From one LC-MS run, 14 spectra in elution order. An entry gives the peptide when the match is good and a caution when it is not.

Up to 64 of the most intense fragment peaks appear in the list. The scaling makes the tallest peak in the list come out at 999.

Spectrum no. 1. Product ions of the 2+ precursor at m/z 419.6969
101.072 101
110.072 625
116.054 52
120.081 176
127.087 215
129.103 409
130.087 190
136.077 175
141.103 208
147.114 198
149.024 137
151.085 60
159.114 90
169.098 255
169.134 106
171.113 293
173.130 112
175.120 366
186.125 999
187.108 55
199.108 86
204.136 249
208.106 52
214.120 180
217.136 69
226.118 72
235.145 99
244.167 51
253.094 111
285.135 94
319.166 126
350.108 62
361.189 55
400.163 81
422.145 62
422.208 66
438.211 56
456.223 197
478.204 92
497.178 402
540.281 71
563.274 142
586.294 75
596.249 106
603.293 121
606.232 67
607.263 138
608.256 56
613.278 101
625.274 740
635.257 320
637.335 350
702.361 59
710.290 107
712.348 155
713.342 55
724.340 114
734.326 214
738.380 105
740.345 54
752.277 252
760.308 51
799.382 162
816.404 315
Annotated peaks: {"110.072": "immonium H", "120.081": "immonium F", "129.103": "y1-H2O", "130.087": "y1-NH3", "147.114": "y1", "186.125": "a2", "187.108": "y2-NH3", "204.136": "y2", "214.120": "b2", "361.189": "b3", "422.145": "internal FHD(+21.98)", "478.204": "y4", "607.263": "y5-H2O", "625.274": "y5", "635.257": "b5", "724.340": "y6"}
Ranking: {"NVFHDGK and a sodium ion in place of a proton (+21.982 Da), position not fixed by the fragments": "probable, 90%"}

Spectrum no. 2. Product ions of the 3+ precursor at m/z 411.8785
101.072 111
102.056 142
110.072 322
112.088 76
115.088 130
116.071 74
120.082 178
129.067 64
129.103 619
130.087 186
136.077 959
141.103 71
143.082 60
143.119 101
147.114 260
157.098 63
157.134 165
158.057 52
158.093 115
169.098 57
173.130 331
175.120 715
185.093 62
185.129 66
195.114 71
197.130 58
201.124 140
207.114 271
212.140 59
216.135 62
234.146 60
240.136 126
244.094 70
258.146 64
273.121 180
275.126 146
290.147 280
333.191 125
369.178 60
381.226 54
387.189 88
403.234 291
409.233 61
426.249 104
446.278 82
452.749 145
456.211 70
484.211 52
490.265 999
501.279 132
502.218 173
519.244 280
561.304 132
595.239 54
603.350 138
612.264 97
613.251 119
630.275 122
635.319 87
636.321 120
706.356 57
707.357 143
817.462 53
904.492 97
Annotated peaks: {"101.072": "immonium Q", "102.056": "immonium E", "112.088": "immonium R-NH3", "158.093": "y1-NH3", "175.120": "y1", "185.093": "b3-H2O^2+", "240.136": "b2-H2O", "258.146": "b2", "273.121": "y2-NH3", "290.147": "y2", "369.178": "b3-H2O", "387.189": "b3", "403.234": "y3", "484.211": "b4-H2O", "490.265": "y4", "502.218": "b4", "603.350": "y5", "612.264": "b5-H2O", "613.251": "b5-NH3", "630.275": "b5"}
Ranking: {"KEEDQLSIDR as its M+1 isotope": "secure, 99%"}

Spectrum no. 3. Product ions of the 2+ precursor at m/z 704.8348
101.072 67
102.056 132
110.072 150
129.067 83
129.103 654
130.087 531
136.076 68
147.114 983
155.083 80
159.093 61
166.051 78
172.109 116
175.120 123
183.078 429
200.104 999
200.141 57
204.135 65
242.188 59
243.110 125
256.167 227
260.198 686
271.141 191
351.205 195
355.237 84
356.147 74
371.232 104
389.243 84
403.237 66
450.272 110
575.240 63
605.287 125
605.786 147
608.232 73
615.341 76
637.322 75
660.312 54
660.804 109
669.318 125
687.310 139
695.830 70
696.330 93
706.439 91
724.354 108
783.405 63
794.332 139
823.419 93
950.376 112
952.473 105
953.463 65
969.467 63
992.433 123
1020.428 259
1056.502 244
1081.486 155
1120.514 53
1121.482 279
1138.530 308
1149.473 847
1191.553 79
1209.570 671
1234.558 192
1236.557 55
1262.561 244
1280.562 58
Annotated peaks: {"101.072": "immonium Q", "102.056": "immonium E", "129.067": "internal AG", "129.103": "y1-H2O", "130.087": "y1-NH3", "147.114": "y1", "172.109": "a2", "183.078": "b2-NH3", "200.104": "b2", "242.188": "y2-H2O", "260.198": "y2", "271.141": "b3", "356.147": "internal PEE", "371.232": "y3-H2O", "389.243": "y3", "605.287": "y11^2+", "605.786": "y11^2+ isotope", "608.232": "b6", "615.341": "y5", "660.312": "y12-H2O^2+", "660.804": "y12-NH3^2+", "669.318": "y12^2+", "695.830": "parent-H2O^2+", "696.330": "parent-NH3^2+", "794.332": "b8", "952.473": "y8", "992.433": "a10", "1020.428": "b10", "1120.514": "y10-H2O", "1121.482": "a11", "1138.530": "y10", "1149.473": "b11", "1191.553": "y11-H2O", "1209.570": "y11", "1234.558": "a12", "1262.561": "b12"}
Ranking: {"AQAGEEVSPEELK and a sodium ion in place of a proton (+21.982 Da), position not fixed by the fragments": "probable, 90%"}

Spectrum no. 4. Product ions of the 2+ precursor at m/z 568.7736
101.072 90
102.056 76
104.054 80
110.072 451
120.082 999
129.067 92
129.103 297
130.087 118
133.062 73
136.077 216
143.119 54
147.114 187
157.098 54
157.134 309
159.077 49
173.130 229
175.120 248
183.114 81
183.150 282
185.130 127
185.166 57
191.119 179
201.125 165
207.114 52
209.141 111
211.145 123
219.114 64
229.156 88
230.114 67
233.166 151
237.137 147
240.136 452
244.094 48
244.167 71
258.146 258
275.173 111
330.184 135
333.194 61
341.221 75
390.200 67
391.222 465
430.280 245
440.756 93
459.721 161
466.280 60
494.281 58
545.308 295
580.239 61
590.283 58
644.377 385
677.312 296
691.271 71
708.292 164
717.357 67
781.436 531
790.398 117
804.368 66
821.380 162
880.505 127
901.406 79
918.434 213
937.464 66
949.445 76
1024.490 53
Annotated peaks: {"101.072": "immonium Q", "120.082": "immonium F", "133.062": "y1", "191.119": "a2", "219.114": "b2", "580.239": "y5", "691.271": "y6-NH3", "708.292": "y6", "821.380": "y7", "901.406": "y8-NH3", "918.434": "y8"}
Ranking: {"FAPLQQPAEN with a sodium ion in place of a proton (+21.982 Da); the site is not settled": "favoured, 75%"}

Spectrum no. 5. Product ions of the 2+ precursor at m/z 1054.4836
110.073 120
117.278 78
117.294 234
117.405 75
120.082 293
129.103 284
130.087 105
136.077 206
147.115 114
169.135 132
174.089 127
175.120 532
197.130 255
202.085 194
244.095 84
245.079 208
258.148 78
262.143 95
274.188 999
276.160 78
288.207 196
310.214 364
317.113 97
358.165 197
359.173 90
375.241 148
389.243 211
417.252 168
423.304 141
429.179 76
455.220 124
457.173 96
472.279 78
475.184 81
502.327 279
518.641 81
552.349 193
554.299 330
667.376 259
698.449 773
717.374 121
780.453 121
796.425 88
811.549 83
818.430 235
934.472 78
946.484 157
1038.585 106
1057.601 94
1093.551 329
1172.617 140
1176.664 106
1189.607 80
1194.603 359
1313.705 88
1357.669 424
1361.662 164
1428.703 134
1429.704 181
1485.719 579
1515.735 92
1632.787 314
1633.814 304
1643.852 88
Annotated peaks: {"110.073": "immonium H", "120.082": "immonium F", "136.077": "immonium Y", "174.089": "a2", "175.120": "y1", "202.085": "b2", "288.207": "y2", "317.113": "b3", "417.252": "y3", "457.173": "b5-H2O", "475.184": "b5", "717.374": "y5", "818.430": "y6", "946.484": "y7", "1093.551": "y8", "1194.603": "y9", "1357.669": "y10", "1428.703": "y11", "1429.704": "y11 isotope", "1485.719": "y12", "1632.787": "y13"}
Ranking: {"NSDGTFGAYTFQTYHEIR as its M+1 isotope": "secure, 99%"}

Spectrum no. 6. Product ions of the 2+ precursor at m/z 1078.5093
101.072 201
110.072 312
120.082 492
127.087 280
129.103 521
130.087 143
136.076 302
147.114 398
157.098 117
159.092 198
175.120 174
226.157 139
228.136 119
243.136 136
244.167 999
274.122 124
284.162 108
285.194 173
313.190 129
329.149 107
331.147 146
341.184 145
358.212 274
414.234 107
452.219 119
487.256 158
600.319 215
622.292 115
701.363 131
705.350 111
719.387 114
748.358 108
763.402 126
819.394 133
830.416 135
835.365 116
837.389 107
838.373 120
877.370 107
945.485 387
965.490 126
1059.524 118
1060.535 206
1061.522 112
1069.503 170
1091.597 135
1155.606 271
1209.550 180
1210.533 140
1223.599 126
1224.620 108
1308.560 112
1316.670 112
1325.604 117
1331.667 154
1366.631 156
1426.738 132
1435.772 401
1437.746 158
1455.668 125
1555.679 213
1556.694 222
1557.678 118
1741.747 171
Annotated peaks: {"101.072": "immonium Q", "129.103": "y1-H2O", "130.087": "y1-NH3", "136.076": "immonium Y", "147.114": "y1", "159.092": "immonium W", "226.157": "y2-H2O", "244.167": "y2", "285.194": "b3", "341.184": "y3-NH3", "358.212": "y3", "414.234": "b4", "487.256": "y4", "600.319": "b5", "701.363": "b6", "763.402": "y6", "830.416": "b7", "1059.524": "b9", "1060.535": "b9 isotope", "1069.503": "parent-NH3^2+", "1308.560": "y11-NH3", "1325.604": "y11", "1555.679": "b13", "1556.694": "b13 isotope", "1741.747": "y14"}
Ranking: {"KGVEWTEQTMSDYLENPK as its M+1 isotope": "secure, 99%"}

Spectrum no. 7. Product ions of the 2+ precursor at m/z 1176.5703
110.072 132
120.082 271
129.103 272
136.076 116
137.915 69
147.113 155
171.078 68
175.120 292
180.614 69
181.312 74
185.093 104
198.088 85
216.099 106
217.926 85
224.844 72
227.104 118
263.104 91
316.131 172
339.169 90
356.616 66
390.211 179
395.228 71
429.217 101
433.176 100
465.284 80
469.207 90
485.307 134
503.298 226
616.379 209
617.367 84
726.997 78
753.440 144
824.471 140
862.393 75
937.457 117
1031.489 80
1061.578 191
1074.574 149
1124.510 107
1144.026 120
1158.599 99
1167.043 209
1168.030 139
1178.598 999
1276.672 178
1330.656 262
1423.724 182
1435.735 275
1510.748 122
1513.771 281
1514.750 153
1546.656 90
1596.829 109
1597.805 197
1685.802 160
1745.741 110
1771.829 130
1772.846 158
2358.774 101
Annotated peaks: {"110.072": "immonium H", "120.082": "immonium F", "136.076": "immonium Y", "175.120": "y1", "263.104": "b2", "390.211": "y3", "465.284": "internal HLLT", "503.298": "y4", "616.379": "y5", "753.440": "y6", "824.471": "y7", "1031.489": "b19^2+", "1074.574": "y9", "1158.599": "y10-NH3", "1167.043": "parent-NH3^2+", "1276.672": "y11", "1423.724": "y12", "1597.805": "y14"}
Ranking: {"FDNTTSSSSFTTSYAHLLTNR as its M+2 isotope": "probable, 85%"}

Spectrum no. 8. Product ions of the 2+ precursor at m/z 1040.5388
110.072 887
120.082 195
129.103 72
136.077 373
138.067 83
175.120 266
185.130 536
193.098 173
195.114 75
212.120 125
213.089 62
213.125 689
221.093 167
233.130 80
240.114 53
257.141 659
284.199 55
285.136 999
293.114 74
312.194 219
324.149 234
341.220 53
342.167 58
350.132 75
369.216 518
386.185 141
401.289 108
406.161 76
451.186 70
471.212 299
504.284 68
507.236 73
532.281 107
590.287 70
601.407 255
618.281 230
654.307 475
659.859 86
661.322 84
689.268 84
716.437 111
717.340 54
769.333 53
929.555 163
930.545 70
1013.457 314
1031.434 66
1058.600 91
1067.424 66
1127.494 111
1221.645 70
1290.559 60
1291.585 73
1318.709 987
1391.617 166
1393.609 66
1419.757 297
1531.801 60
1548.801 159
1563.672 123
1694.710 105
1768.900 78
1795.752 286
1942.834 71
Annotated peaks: {"136.077": "immonium Y", "175.120": "y1", "590.287": "b5", "661.322": "b6", "1393.609": "b13"}
Ranking: {"SLPEYAAYQSPEGIERLR as its M+1 isotope": "uncertain, 50%"}

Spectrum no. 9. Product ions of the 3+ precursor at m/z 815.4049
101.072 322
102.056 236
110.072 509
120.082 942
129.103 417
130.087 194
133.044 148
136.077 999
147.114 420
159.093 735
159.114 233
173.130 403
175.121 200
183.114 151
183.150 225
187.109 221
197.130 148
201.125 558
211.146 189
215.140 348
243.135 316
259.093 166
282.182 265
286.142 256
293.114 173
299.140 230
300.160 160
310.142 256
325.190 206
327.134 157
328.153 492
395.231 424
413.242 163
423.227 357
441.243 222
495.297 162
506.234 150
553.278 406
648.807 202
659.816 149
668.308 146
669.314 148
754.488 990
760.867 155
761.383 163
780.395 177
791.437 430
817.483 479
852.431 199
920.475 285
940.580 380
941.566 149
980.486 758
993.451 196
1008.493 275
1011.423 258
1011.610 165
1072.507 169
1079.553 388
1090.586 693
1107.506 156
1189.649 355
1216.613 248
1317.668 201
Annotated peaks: {"102.056": "immonium E", "110.072": "immonium H", "120.082": "immonium F", "136.077": "immonium Y", "159.114": "a2", "175.121": "y1", "187.109": "b2", "282.182": "b3-H2O", "300.160": "internal ALD", "553.278": "y5", "668.308": "y6", "669.314": "y6 isotope", "760.867": "b13^2+", "780.395": "y15^2+", "852.431": "y8", "980.486": "y10", "1072.507": "y19^2+", "1079.553": "y11", "1216.613": "y12", "1317.668": "y13"}
Ranking: {"VSIEEYYELTHVGAALDSGFSR as its M+1 isotope": "secure, 99%"}

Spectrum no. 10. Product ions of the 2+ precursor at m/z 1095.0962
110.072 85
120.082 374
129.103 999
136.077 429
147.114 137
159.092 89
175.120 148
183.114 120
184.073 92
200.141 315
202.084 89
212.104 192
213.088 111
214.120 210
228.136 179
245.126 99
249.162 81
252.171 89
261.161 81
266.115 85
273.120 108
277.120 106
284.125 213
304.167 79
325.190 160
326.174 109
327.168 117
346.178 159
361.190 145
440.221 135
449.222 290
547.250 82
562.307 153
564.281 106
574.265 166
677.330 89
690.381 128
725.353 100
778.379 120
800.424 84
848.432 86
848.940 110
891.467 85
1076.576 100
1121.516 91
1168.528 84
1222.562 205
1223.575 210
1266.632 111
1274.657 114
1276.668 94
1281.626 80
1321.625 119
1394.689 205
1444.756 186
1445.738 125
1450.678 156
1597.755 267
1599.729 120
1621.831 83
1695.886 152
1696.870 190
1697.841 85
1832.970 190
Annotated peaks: {"120.082": "immonium F", "129.103": "y1-H2O", "147.114": "y1", "200.141": "a2", "228.136": "b2", "1168.528": "y10", "1281.626": "y11", "1394.689": "y12", "1832.970": "y16"}
Ranking: {"NLKPDLLLLC(+57.02)SDDLGINFK as its M+1 isotope": "favoured, 75%"}

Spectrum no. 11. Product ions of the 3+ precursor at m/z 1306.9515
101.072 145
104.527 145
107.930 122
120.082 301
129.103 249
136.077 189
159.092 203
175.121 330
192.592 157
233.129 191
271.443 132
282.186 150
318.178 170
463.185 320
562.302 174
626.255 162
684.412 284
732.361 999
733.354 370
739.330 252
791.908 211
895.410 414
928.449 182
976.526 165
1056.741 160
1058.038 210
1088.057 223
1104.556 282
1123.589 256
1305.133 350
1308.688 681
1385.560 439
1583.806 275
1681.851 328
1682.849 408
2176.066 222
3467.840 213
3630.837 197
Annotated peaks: {"101.072": "immonium Q", "120.082": "immonium F", "129.103": "y1-H2O", "136.077": "immonium Y", "318.178": "y3", "463.185": "internal PYSD", "562.302": "b11^2+", "732.361": "y7", "739.330": "internal PYSDYI", "895.410": "y8", "976.526": "b10", "1123.589": "b11", "1385.560": "y13", "1583.806": "b15", "1682.849": "b16"}
Ranking: {"ILATHQGSPAFMSQ(+0.98)LVPYSDYIIGC(+57.02)DSAYPTDTNGK": "outside chance, 35%", "ILATHQGSPAFMSQLVPYSDYIIGC(+57.02)DSAYPTDTNGK as its M+1 isotope": "outside chance, 25%"}

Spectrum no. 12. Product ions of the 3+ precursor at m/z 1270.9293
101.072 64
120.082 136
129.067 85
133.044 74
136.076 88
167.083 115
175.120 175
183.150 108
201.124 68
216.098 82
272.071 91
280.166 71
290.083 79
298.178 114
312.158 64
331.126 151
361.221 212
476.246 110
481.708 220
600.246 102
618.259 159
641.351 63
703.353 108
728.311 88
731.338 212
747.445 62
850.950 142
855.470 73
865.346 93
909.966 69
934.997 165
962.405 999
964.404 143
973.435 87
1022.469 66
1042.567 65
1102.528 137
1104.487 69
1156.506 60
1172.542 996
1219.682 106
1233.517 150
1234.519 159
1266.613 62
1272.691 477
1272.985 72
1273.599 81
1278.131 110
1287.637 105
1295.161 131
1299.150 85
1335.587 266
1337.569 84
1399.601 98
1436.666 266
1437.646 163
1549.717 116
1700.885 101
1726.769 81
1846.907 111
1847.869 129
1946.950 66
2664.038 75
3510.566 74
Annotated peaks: {"101.072": "internal AG-CO", "129.067": "internal AG", "133.044": "immonium C(cam)", "136.076": "immonium Y", "175.120": "y1", "201.124": "internal IS", "216.098": "internal SAG", "272.071": "b2-H2O", "280.166": "internal PSL-H2O", "290.083": "b2", "298.178": "internal PSL", "361.221": "y3", "476.246": "y4", "481.708": "y8^2+", "600.246": "b6-H2O", "618.259": "b6", "731.338": "b7", "865.346": "y7", "962.405": "y8", "1172.542": "y10", "1335.587": "y11", "1436.666": "y12", "1549.717": "y13", "1846.907": "y16"}
Ranking: {"EC(+57.02)ISAGIPTIGLC(+57.02)DTDMEPSLLTYPIPC(+57.02)NDDSVR as its M+1 isotope": "probable, 90%"}

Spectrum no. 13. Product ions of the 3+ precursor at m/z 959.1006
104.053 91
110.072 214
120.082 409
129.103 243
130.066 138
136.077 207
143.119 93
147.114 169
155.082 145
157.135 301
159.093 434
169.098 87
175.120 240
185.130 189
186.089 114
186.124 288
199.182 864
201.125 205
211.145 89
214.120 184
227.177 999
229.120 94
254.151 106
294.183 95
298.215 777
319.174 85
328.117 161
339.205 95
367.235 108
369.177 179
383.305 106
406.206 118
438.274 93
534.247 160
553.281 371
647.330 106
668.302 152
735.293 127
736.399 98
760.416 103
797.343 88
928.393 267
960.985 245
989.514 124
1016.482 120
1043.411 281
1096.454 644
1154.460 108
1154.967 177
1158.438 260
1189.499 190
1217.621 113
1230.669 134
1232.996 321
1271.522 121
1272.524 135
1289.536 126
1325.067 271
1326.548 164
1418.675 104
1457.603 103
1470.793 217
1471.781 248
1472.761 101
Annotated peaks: {"104.053": "immonium M", "120.082": "immonium F", "157.135": "internal LA-CO", "159.093": "immonium W", "175.120": "y1", "185.130": "internal LA", "186.089": "internal AN", "199.182": "a2", "201.125": "internal IS", "227.177": "b2", "229.120": "internal ID", "298.215": "b3", "319.174": "y3", "406.206": "y4", "553.281": "y5", "668.302": "y6", "797.343": "y7", "928.393": "y8", "1043.411": "y9", "1096.454": "y19^2+", "1158.438": "y10", "1189.499": "y21^2+", "1232.996": "y22^2+", "1271.522": "y11", "1272.524": "y11 isotope", "1289.536": "y23^2+", "1325.067": "y24^2+", "1418.675": "b14", "1457.603": "y12"}
Ranking: {"LLAISADPVEANSDWIDDMEDFSGSR, carrying a sodium ion in place of a proton (+21.982 Da) at an undetermined site": "probable, 90%"}

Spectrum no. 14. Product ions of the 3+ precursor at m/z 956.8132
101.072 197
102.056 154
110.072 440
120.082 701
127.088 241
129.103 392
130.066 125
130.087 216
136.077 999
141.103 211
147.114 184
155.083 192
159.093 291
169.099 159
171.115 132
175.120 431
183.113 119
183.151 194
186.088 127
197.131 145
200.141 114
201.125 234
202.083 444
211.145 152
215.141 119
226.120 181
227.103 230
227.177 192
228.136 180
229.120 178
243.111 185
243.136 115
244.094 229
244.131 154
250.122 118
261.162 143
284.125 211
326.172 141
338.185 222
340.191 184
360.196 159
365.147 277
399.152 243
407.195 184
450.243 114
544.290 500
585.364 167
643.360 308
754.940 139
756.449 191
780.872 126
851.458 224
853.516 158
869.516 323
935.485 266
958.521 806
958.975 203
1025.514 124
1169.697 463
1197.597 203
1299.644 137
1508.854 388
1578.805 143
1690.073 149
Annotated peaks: {"101.072": "immonium Q", "102.056": "immonium E", "120.082": "immonium F", "136.077": "immonium Y", "175.120": "y1", "202.083": "b2", "244.131": "y4^2+", "365.147": "b3", "544.290": "y5", "643.360": "y6", "756.449": "y7", "869.516": "y8"}
Ranking: {"SNYIFN(+0.98)STIDGIEDADQILLVGTNPR as its M+2 isotope": "uncertain, 60%", "SNYIFNSTIDGIEDADQ(+0.98)ILLVGTNPR as its M+2 isotope": "outside chance, 10%"}

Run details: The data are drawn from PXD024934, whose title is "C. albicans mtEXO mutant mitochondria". Origin (species): Candida albicans. Isolated mitochondria; filter-aided sample preparation with trypsin digestion on 30 kDa spin filters; LC-MS/MS on an LTQ Orbitrap Elite. The sample: material: isolated mitochondria; extract: FASP trypsin digest. Proteins were subjected to digestion with trypsin. Note that the data were acquired on LTQ Orbitrap Elite with HCD fragmentation.